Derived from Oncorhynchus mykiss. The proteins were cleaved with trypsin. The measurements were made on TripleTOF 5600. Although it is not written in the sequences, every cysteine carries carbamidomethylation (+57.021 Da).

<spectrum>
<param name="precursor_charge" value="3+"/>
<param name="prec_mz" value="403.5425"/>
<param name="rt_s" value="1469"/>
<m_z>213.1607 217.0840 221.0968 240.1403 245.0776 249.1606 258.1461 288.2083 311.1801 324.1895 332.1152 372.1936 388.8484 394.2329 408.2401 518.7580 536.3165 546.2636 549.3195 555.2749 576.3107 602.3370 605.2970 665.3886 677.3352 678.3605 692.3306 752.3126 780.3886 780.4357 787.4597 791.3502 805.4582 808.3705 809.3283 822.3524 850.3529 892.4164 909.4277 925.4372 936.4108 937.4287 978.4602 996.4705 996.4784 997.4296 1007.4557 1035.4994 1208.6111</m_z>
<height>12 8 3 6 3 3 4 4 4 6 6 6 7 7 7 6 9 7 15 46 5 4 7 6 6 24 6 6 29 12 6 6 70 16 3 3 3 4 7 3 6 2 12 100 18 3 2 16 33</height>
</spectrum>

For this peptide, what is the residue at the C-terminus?
Lysine (K).

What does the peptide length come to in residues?
Residue count: 10.

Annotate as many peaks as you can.
536.32,y_4
780.39,y_6
909.43,y_7
996.47,y_8
555.27,y_9^2+
213.16,b_2
892.42,y_7-17
978.46,y_8-18
546.26,y_9-18^2+
1208.61,prec

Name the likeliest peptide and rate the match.
VISEDEKNFK
How sure: 99%
Not ruled out: none

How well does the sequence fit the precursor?
The expected m/z is 403.5434, making the error -2.3 ppm.

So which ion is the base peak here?
Ion y_8 is the peak at m/z 996.4705: the last 8 residues (SEDEKNFK), charge 1+.